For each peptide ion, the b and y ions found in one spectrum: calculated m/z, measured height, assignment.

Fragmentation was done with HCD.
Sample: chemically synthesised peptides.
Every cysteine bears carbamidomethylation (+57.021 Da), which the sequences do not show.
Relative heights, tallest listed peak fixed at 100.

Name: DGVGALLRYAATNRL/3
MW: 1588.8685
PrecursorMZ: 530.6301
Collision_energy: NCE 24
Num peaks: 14
173.056 4 b2
272.124 10 b3
329.146 2 b4
391.730 1 b8 2+
400.183 2 b5
482.770 3 y8 2+
503.294 2 y4
539.312 9 y9 2+
574.331 5 y5
595.854 14 y10 2+
631.372 11 y11 2+
645.368 1 y6
659.883 100 y12 2+
709.417 4 y13 2+

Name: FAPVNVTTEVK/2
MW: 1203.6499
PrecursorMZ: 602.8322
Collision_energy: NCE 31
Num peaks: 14
147.113 6 y1
219.113 12 b2
246.181 9 y2
316.166 2 b3
375.224 1 y3
476.271 4 y4
493.779 100 y9 2+
529.298 5 y10 2+
577.319 12 y5
676.388 7 y6
790.430 42 y7
889.499 12 y8
986.552 23 y9
1057.589 1 y10

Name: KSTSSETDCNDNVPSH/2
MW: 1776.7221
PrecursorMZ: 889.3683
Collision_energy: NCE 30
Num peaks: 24
156.077 24 y1
216.134 2 b2
243.109 7 y2
317.182 1 b3
340.162 100 y3
404.214 1 b4
439.230 5 y4
491.246 1 b5
553.273 5 y5
613.236 1 b11 2+
620.289 3 b6
668.300 2 y6
670.257 2 b12 2+
719.791 3 b13 2+
721.336 2 b7
782.343 2 y7
836.363 6 b8
942.373 4 y8
996.394 1 b9
1057.400 2 y9
1158.448 3 y10
1225.464 3 b11
1339.507 2 b12
1438.575 5 b13

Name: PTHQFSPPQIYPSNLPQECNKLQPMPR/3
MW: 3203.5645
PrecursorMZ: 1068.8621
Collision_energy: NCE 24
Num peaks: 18
336.167 11 b3
464.225 33 b4
500.265 44 y4
510.749 11 b9 2+
611.294 44 b5
628.324 22 y5
698.326 100 b6
741.408 11 y6
749.369 33 y12 2+
854.428 11 b15 2+
954.975 33 y16 2+
1020.490 22 b9
1036.506 22 y17 2+
1133.574 22 b10
1254.130 44 y21 2+
1296.637 33 b11
1297.646 44 y22 2+
1497.730 33 y12

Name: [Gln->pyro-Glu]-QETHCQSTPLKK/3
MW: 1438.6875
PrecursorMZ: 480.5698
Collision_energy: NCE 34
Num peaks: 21
147.113 13 y1
241.082 12 b2
243.176 26 y4 2+
275.208 38 y2
293.700 2 y5 2+
320.113 2 b5 2+
342.130 4 b3
384.142 3 b6 2+
388.292 14 y3
427.659 8 b7 2+
479.188 23 b4
481.260 2 y8 2+
485.345 100 y4
549.790 3 y9 2+
586.392 10 y5
600.314 2 y10 2+
639.219 21 b5
673.424 8 y6
767.278 23 b6
854.310 8 b7
961.514 1 y8

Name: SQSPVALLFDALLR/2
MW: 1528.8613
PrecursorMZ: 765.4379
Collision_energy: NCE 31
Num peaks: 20
175.119 13 y1
216.098 68 b2
288.203 7 y2
303.130 36 b3
400.183 1 b4
401.287 2 y3
472.324 28 y4
499.251 5 b5
570.288 5 b6
587.351 20 y5
614.377 21 y11 2+
657.893 6 y12 2+
683.372 4 b7
734.420 68 y6
847.504 88 y7
960.588 73 y8
1031.625 96 y9
1130.693 21 y10
1227.746 100 y11
1314.778 65 y12

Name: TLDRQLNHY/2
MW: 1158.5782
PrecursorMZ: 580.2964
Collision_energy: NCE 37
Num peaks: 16
182.081 6 y1
215.139 6 b2
319.140 30 y2
330.166 2 b3
415.717 3 y6 2+
433.183 4 y3
473.230 1 y7 2+
486.267 17 b4
489.759 6 b8 2+
529.773 1 y8 2+
614.326 14 b5
727.410 19 b6
830.427 2 y6
841.453 100 b7
945.454 7 y7
978.512 4 b8

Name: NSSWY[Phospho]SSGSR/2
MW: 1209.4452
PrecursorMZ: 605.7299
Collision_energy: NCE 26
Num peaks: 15
175.119 4 y1
202.082 60 b2
262.151 7 y2
289.114 9 b3
319.172 12 y3
406.204 14 y4
461.676 44 y7 2+
475.194 3 b4
493.237 47 y5
505.192 60 y8 2+
548.708 24 y9 2+
736.266 100 y6
922.345 83 y7
1009.378 84 y8
1096.410 5 y9

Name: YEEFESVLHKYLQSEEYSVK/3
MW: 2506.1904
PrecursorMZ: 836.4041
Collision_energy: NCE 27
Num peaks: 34
147.113 13 y1
246.181 5 y2
293.113 77 b2
333.213 7 y3
422.156 29 b3
496.277 8 y4
569.224 7 b4
625.319 7 y5
631.806 4 b10 2+
687.351 15 y11 2+
698.267 5 b5
713.338 10 b11 2+
754.362 4 y6
755.880 26 y12 2+
769.880 7 b12 2+
785.299 2 b6
812.422 22 y13 2+
833.909 3 b13 2+
841.394 18 y7
861.957 12 y14 2+
877.425 2 b14 2+
905.473 47 y15 2+
941.947 2 b15 2+
969.452 18 y8
969.994 44 y16 2+
1006.468 2 b16 2+
1043.528 62 y17 2+
1082.536 16 y9
1108.050 100 y18 2+
1134.510 4 b9
1172.571 30 y19 2+
1245.600 23 y10
1373.695 13 y11
1510.754 6 y12

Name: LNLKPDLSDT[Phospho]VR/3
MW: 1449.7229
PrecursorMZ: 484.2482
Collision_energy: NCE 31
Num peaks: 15
175.119 33 y1
228.134 53 b2
274.187 58 y2
329.134 6 y5 2+
341.218 7 b3
455.201 4 y3
491.716 22 y8 2+
555.763 20 y9 2+
570.228 14 y4
657.260 38 y5
669.327 10 y11 2+
681.393 25 b6
770.344 14 y6
794.477 8 b7
982.424 100 y8

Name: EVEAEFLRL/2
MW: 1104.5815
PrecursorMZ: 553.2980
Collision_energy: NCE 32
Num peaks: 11
132.102 13 y1
229.118 18 b2
288.203 25 y2
358.161 4 b3
401.287 22 y3
548.355 68 y4
677.398 62 y5
748.435 77 y6
877.478 100 y7
974.494 2 b8
976.546 3 y8